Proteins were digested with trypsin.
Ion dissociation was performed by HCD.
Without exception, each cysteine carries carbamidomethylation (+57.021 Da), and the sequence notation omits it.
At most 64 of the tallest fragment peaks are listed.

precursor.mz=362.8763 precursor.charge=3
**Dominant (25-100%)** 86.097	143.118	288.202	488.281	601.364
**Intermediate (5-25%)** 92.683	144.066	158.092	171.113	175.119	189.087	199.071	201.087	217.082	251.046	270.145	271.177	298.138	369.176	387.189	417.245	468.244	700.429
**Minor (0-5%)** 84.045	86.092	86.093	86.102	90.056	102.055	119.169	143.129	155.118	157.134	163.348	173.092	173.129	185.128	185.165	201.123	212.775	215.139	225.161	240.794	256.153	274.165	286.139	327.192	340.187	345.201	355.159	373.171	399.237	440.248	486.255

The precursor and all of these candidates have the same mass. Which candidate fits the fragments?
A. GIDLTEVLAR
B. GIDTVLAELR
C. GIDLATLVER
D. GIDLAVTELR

Chosen: B (GIDTVLAELR).

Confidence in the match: 99%
Ion assignments: imm(E-H2O) 84.045 | imm(L/I) 86.097 | imm(E) 102.055 | a2 143.118 | internal-LA-CO 157.134 | y1-NH3 158.092 | b2 171.113 | internal-AE-CO 173.092 | internal-TV-CO 173.129 | y1 175.119 | internal-LA 185.128 | internal-DT-CO 189.087 | internal-DT-H2O 199.071 | internal-AE 201.087 | internal-TV 201.123 | internal-DT 217.082 | y2-NH3 271.177 | b3 286.139 | y2 288.202 | b4-H2O 369.176 | b4 387.189 | y3-H2O 399.237 | y3 417.245 | b5-H2O 468.244 | b5 486.255 | y4 488.281 | y5 601.364 | y6 700.429